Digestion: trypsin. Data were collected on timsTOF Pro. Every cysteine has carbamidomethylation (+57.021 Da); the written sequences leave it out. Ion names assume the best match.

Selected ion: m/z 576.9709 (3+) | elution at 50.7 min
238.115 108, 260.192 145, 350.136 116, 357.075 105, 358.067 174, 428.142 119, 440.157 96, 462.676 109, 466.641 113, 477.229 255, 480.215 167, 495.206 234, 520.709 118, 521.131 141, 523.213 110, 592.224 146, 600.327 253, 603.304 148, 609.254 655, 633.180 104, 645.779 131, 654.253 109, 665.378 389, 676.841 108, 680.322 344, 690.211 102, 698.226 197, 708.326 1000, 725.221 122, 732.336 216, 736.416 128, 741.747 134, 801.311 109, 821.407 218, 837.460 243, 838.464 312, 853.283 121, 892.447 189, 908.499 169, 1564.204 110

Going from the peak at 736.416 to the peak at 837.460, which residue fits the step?
Delta = 101.044; match: threonine (T) (residue mass 101.048).

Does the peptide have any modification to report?
No, none.

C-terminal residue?
Lysine, i.e. K.

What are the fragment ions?
708.326 is b6, 609.254 is b5, 665.378 is y5, 477.229 is int(AYEI), 837.460 is y7, 821.407 is b7, 892.447 is b8, 908.499 is y8, 480.215 is b4, 592.224 is b5-NH3, 260.192 is y2, 736.416 is y6

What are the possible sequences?
- NVHEEVIATAYEIIK	secure, 99%

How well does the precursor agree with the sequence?
The deviation from the calculated m/z of 576.9771 is -10.7 ppm.

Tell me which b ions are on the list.
b4, b5, b6, b7 and b8.

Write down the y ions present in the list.
y2, y5, y6, y7 and y8.

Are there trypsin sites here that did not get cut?
Zero.